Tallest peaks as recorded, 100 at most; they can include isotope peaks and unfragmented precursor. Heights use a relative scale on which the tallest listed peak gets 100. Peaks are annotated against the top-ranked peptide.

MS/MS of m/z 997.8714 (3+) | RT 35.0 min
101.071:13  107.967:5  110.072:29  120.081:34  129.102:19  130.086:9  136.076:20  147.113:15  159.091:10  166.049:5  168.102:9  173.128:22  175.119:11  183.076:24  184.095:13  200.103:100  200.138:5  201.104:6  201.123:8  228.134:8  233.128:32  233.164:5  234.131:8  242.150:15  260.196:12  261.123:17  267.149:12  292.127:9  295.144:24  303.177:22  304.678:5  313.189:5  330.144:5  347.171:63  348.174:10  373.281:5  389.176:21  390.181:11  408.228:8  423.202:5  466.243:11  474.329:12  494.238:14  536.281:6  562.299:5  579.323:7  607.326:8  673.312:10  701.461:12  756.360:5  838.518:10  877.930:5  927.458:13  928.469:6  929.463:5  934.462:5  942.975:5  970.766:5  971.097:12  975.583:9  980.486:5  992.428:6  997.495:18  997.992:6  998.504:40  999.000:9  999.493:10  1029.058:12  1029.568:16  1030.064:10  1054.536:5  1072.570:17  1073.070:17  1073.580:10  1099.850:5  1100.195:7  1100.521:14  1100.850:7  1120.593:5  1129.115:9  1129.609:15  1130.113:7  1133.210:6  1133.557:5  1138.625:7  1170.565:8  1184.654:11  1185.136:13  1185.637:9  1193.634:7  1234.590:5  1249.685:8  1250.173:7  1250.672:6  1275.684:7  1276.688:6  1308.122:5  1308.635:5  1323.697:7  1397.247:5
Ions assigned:
ion	m/z
y1 +K	147.113
y2 +L	260.196
y3 +L	373.281
y4 +T	474.329
y7 +GAV	701.461
y8 +H	838.518
y9 +H	975.583
y10 +Y	1138.625
y11 +H	1275.684
y18^2+	1029.058
y19^2+ +S	1072.570
y20^2+ +L	1129.115
y22^2+ +LQ	1249.685
b2 +AQ	200.103
b3 +F	347.171
b4 +F	494.238
b5 +L	607.326
y1-H2O	129.102
y1-NH3	130.086
y20-NH3^2+	1120.593
b2-NH3	183.076
b3-NH3	330.144
a4	466.243
internal LS-CO	173.128
internal LS	201.123
internal GAV	228.134
internal LQ	242.150
internal FF-CO	267.149
internal FF	295.144
internal FFL	408.228
internal QFF	423.202
immonium Q	101.071
immonium H	110.072
immonium F	120.081
immonium Y	136.076
b2 13C	201.104
b3 13C	348.174
y18^2+ 13C	1029.568
y18^2+ 13C2	1030.064
y19^2+ 13C	1073.070
y19^2+ 13C2	1073.580
y20^2+ 13C	1129.609
y20^2+ 13C2	1130.113
y11 13C	1276.688
Top hit: AQFFLQLSPSHYALLHYHHGAVTLLK
P(correct): 0.99
Next best: none in contention
Modifications: none
Chemical formula: C143H211N37O34
Calculated monoisotopic mass: 2990.5919 Da
Error: +0.2 ppm
Intensity explained: 57%
Bonds covered: 16 of 25
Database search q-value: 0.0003
From protein: ER membrane protein complex subunit 1 (Emc1, Q8C7X2)
Position in protein: 290-315
Neutral mass: 2990.592 Da

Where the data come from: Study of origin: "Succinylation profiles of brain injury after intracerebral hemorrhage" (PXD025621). The biological material was derived from Mus musculus. The study asks how lysine succinylation of brain proteins changes after intracerebral hemorrhage in mice. Hemorrhage was induced by collagenase injection into the left striatum, with saline-injected sham controls. Brain tissue was taken 3 days later for label-free quantitative succinylproteomics, with three biological replicates per group. The sample: strain: C57BL/6; material: brain tissue; treatment: sham (saline injection); time: 3 days after surgery; extract: succinyllysine-enriched peptides. The enzyme used for digestion was trypsin. The instrument in this experiment was Q Exactive HF; ions were fragmented by HCD.